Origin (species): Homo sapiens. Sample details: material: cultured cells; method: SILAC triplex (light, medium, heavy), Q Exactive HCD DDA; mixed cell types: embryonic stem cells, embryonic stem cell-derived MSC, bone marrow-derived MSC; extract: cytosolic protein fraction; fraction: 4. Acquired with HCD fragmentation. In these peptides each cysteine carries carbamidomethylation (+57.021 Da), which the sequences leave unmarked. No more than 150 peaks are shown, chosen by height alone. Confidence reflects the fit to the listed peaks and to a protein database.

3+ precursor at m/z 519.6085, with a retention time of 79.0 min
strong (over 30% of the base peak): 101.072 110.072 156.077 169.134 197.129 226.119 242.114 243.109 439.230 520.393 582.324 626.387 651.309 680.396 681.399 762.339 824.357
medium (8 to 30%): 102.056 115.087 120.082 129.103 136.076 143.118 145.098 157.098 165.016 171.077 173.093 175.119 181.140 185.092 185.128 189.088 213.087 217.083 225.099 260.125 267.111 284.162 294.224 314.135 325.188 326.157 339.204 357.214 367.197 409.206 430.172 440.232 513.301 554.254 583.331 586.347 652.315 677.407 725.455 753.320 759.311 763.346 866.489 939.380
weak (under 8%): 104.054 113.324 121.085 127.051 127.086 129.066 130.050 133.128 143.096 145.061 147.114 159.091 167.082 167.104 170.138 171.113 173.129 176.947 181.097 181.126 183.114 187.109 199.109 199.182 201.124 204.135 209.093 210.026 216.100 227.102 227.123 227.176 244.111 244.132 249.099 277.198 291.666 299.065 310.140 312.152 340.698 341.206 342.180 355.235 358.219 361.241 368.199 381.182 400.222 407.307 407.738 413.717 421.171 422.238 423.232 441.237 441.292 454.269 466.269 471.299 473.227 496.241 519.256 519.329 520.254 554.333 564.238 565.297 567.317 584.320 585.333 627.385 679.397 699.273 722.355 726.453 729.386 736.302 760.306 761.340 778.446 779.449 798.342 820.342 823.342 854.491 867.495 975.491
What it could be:
1. DKLPQPVQPDPVSH, secure, 99%
Chemical formula: C69H109N19O22
Theoretical neutral mass: 1555.7995 Da
Mass error: +2.7 ppm
Intensity explained: 35%
Bonds covered: 11 of 13
From protein: Integrin beta-1 (ITGB1, P05556)
Position in protein: 677-690
Species: Homo sapiens
Residues the ladder does not order: D1-K2, P6-V7
Fragment assignments:
* 101.072 = immonium Q
* 110.072 = immonium H
* 156.077 = y1
* 225.099 = y2-18
* 226.119 = b2-18
* 227.102 = b2-17
* 227.123 = b2-18 iso1
* 243.109 = y2
* 244.111 = y2 iso1
* 244.132 = b2
* 284.162 = int PVS
* 291.666 = b5^2
* 310.140 = int PDP
* 325.188 = int QPV
* 326.157 = y6^2
* 339.204 = b3-18
* 342.180 = y3
* 357.214 = b3
* 358.219 = b3 iso1
* 381.182 = y7-18^2
* 409.206 = int PDPV
* 422.238 = int PQPV
* 439.230 = y4
* 440.232 = y4 iso1
* 441.237 = y4 iso2
* 454.269 = b4
* 496.241 = int PDPVS
* 554.254 = y5
* 554.333 = a5
* 565.297 = b5-17
* 582.324 = b5
* 583.331 = b5 iso1
* 651.309 = y6
* 652.315 = y6 iso1
* 762.339 = y7-17
* 763.346 = y7-17 iso1
* 778.446 = b7
* 779.449 = b7 iso1
* 975.491 = y9